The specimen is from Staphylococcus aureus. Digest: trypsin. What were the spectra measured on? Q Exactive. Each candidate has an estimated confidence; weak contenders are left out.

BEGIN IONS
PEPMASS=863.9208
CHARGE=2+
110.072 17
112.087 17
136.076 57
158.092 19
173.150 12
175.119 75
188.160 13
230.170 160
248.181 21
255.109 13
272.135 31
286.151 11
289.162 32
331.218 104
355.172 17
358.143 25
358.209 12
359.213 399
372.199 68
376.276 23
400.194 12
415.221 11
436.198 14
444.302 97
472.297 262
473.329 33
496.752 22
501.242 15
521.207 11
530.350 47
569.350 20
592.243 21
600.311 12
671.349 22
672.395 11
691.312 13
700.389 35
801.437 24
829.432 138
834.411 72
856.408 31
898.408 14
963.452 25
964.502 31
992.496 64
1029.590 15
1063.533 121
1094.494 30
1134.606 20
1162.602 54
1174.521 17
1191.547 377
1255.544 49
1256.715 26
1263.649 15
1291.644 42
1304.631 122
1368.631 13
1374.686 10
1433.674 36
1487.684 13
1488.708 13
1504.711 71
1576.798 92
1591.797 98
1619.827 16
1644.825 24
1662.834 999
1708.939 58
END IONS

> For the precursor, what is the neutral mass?
Take the m/z, subtract 1.00728, multiply what remains by 2, and you get 1725.827 Da.

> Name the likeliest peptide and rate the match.
[TMT6plex]-ELPMEYAVEM[Oxidation]NR, near certain

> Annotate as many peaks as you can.
y1: 175.119
y2: 289.162
y3: 436.198
y7: 898.408
y10: 1255.544
y11: 1368.631
b1: 359.213
b2: 472.297
b3: 569.350
b4: 700.389
b5: 829.432
b6: 992.496
b7: 1063.533
b8: 1162.602
b9: 1291.644
y1-NH3: 158.092
y2-NH3: 272.135
y3-CH4SO: 372.199
y4-CH4SO: 501.242
y5-CH4SO: 600.311
y6-CH4SO: 671.349
y7-CH4SO: 834.411
y8-CH4SO: 963.452
y9-CH4SO: 1094.494
y10-CH4SO: 1191.547
y11-CH4SO: 1304.631
b10-CH4SO: 1374.686
a1: 331.218
a2: 444.302
a4: 672.395
a5: 801.437
a6: 964.502
a8: 1134.606
a9: 1263.649
PME internal: 358.143
PMEY internal: 521.207
PMEYA internal: 592.243
PMEYAV internal: 691.312
Imm-R-NH3: 112.087
Imm-Y: 136.076
intact tag: 230.170

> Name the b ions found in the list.
b1, b2, b3, b4, b5, b6, b7, b8 and b9.